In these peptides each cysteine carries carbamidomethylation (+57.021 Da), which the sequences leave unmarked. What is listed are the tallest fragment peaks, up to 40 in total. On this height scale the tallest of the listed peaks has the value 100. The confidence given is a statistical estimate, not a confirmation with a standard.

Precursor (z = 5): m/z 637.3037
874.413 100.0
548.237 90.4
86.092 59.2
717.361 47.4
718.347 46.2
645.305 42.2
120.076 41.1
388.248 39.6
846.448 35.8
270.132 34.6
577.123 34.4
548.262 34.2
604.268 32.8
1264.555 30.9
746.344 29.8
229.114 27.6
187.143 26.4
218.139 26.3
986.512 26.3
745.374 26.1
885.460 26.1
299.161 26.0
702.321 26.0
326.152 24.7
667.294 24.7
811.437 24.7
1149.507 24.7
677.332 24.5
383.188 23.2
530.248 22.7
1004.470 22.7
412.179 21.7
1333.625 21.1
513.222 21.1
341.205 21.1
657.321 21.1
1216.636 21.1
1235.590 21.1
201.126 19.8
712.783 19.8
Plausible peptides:
- ERFDPTQFQDCIIQGLTETGTDLEAVAK	0.90
Precursor error: -13.1 ppm
Explained intensity: 36%
Cleavages seen: 7 of 27
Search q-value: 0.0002
Protein: eIF5-mimic protein 2 (BZW1, Q7L1Q6)
Protein positions: 25-52
Precursor neutral mass: 3181.482 Da
Assignments:
- 846.448: y_8+
- 548.237: b_4+
- 645.305: b_5+
- 746.344: b_6+
- 874.413: b_7+
- 1264.555: b_10+
- 1333.625: b_23++
- 201.126: y_2-NH3+
- 885.460: y_9-H2O+
- 986.512: y_10-H2O+
- 718.347: a_6+

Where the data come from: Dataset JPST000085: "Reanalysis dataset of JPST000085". The material is from Homo sapiens. Deep single-shot proteome profiling of a human induced pluripotent stem cell line using a two-meter monolithic silica C18 capillary column without prefractionation. There are no experimental groups; runs appear to be repeated analyses of three samples. Conditions of this sample: strain: 585A1 induced pluripotent stem cell line; material: cells. Enzyme used for proteolysis: trypsin. Recorded on TripleTOF 5600.